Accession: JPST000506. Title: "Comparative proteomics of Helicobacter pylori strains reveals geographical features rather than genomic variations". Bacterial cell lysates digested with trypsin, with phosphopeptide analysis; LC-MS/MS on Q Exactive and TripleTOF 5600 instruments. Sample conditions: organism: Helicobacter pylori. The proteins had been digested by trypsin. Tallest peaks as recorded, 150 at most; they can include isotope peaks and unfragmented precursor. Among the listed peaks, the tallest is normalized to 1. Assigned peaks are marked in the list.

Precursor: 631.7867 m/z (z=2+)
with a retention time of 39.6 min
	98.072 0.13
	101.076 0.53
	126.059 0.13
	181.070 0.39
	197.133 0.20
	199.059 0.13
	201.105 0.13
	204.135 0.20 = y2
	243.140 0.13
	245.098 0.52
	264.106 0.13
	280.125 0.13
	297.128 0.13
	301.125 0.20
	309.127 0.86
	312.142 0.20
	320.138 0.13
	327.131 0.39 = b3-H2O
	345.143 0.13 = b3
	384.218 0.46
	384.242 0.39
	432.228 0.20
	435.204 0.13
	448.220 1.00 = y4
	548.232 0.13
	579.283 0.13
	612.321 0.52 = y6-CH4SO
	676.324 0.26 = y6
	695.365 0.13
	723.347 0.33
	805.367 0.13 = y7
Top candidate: ESQLEPMPM(+15.99)GK
Assignment confidence: uncertain
Could also be: ESQLEPM(+15.99)PMGK, uncertain
Precursor neutral mass: 1261.559 Da